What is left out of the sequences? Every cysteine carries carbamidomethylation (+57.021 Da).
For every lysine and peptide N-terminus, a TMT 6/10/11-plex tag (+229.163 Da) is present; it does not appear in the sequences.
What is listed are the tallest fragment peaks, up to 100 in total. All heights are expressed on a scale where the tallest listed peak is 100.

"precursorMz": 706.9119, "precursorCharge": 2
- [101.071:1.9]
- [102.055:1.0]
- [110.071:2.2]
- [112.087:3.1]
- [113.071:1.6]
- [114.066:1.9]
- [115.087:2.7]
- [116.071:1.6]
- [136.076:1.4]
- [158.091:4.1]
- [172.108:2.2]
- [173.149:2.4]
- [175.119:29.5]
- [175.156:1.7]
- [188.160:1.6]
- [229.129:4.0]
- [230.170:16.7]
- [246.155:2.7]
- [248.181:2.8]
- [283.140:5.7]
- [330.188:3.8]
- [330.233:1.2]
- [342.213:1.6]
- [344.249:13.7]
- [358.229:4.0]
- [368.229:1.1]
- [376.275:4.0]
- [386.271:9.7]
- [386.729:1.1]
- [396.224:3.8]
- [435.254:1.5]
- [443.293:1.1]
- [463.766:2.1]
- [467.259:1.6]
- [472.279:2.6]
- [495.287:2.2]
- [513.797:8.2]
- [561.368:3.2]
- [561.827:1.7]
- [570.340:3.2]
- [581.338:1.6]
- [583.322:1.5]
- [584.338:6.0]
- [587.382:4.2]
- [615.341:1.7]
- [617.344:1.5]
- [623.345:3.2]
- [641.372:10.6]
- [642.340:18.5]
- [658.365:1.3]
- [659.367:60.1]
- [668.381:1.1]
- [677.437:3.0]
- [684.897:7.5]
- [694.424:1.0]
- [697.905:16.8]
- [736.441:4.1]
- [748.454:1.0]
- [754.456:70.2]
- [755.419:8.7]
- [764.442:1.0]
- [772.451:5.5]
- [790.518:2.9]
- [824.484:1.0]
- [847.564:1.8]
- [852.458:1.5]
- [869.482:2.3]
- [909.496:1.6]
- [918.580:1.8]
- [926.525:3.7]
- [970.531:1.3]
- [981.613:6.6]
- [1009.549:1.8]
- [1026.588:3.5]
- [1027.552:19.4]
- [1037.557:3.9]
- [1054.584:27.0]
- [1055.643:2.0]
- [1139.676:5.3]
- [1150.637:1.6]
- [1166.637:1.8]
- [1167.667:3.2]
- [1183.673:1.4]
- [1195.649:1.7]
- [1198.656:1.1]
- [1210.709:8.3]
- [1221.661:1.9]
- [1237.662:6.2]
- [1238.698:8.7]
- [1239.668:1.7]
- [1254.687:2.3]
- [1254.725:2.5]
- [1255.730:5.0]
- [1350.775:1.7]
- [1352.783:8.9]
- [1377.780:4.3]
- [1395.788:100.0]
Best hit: RGTDLPGQIAR 0.99
Elemental formula: C57[13C]4H106N19[15N]O18 | Monoisotopic mass: 1411.8099 Da | Mass error: -0.4 ppm | Intensity explained: 59% | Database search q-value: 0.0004 | Precursor neutral mass: 1411.809 Da | Residues the ladder does not order: none
Matched peaks:
175.12  y1 +R
246.16  y2 +A
641.37  y6
754.46  y7 +L
869.48  y8 +D
970.53  y9 +T
1027.55  y10 +G
386.27  b1 +R
443.29  b2 +G
659.37  b4 +TD
772.45  b5 +L
386.73  b5++
435.25  b6++ +P
926.53  b7 +G
463.77  b7++
1054.58  b8 +Q
1167.67  b9 +I
584.34  b9++
1238.70  b10 +A
158.09  y1-NH3
229.13  y2-NH3
342.21  y3-NH3
852.46  y8-NH3
1009.55  y10-H2O
642.34  b4-NH3
755.42  b5-NH3
909.50  b7-NH3
1037.56  b8-NH3
1150.64  b9-NH3
1026.59  a8
1139.68  a9
1210.71  a10
697.91  parent-H2O++
283.14  int PGQ
396.22  int LPGQ
467.26  int PGQIA
101.07  Imm-Q
112.09  Imm-R-NH3
230.17  tag ion

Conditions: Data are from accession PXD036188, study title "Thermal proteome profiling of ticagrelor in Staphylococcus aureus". The sample analysed here came from Staphylococcus aureus. Sample details: tmt mix: ticagrelor doses and temperatures (2D thermal proteome profiling). Digestion was done with trypsin. The experiment used Q Exactive as its mass spectrometer.